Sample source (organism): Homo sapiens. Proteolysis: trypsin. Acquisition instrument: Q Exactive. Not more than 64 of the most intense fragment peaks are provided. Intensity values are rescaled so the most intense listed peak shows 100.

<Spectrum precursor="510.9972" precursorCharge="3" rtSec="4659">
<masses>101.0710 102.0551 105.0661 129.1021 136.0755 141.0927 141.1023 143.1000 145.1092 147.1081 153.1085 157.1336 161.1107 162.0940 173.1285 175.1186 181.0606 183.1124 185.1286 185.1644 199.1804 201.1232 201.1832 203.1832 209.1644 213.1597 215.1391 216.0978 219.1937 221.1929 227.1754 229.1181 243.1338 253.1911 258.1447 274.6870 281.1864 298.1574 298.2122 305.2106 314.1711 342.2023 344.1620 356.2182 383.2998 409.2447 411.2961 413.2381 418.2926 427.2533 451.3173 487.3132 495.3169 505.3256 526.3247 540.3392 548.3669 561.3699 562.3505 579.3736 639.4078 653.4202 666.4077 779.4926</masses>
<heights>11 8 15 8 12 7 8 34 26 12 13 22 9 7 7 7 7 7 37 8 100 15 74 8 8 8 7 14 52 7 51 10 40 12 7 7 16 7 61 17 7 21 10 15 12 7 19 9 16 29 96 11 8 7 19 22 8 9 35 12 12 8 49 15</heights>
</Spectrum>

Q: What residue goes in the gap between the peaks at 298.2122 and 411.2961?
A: That is a gap of 113.0839, so it matches leucine or isoleucine (L/I) (residue mass 113.0841).

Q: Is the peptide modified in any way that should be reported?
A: Yes, it has an iTRAQ 8-plex tag on K11.

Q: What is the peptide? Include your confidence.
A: LIALLEVLSQK(itraq8) - 99%

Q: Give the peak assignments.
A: 101.0710: Q immonium; 102.0551: E immonium; 199.1804: a2; 209.1644: b2-H2O; 227.1754: b2; 298.2122: b3; 305.2106: whole tag; 342.2023: LEV internal; 356.2182: LLE internal; 383.2998: a4; 411.2961: b4; 427.2533: ALLE internal; 451.3173: y1; 505.3256: precursor-NH3^3+; 562.3505: y2-NH3; 579.3736: y2; 653.4202: b6; 666.4077: y3; 779.4926: y4

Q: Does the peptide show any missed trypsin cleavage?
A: None were missed.

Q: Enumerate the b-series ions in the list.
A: b2, b3, b4 and b6.